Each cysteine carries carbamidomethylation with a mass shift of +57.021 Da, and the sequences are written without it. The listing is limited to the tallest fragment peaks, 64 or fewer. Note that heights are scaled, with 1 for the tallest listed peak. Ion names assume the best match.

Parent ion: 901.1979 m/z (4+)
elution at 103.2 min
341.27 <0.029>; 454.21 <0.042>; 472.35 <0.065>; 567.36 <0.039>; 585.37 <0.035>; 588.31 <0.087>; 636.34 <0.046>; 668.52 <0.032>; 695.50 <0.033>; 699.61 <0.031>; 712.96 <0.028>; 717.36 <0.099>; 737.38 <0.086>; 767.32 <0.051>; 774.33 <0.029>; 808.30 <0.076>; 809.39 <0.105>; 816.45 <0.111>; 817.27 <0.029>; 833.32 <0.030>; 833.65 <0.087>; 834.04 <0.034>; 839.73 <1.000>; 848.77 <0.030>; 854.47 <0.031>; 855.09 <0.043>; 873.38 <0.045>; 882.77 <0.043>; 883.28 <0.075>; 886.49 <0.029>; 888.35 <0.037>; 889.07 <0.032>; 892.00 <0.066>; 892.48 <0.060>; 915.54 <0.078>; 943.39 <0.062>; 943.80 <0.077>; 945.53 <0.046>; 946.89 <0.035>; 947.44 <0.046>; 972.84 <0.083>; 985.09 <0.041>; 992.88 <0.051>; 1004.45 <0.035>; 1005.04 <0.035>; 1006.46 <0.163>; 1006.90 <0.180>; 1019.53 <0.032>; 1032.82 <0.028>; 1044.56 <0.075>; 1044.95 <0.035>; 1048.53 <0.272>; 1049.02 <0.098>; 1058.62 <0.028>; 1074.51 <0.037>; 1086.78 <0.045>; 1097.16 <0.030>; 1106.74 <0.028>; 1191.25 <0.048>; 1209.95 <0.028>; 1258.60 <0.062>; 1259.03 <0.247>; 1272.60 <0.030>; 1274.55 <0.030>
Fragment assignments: 454.21 -> b5-H2O | 472.35 -> b5 | 567.36 -> b6-H2O | 585.37 -> b6 | 588.31 -> y6-H2O | 717.36 -> y7-NH3 | 945.53 -> b10 | 972.84 -> y27^3+ | 1006.90 -> y28^3+ | 1048.53 -> y19^2+ | 1058.62 -> b11 | 1191.25 -> y22^2+ | 1272.60 -> y23^2+
Putative IDs: {"SVGDLITSGDIYGEVPENNIITHQIMAKPGTM[Oxidation]GK": "40%", "SVGDLITSGDIYGEVPENNIITHQIM[Oxidation]AKPGTMGK": "20%"}
Positional isomers that this scan does not fully resolve.
Measured neutral mass: 3600.762 Da

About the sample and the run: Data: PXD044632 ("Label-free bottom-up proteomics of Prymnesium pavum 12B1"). Material from Prymnesium parvum was analysed. Sample details: strain: 12B1; material: lyophilized cell pellet; extract: tryptic peptides (urea/SDS lysate). Digestion protease: trypsin. Measured on Orbitrap Fusion (CID). Fragment masses are of low resolution, good to about 0.5 m/z.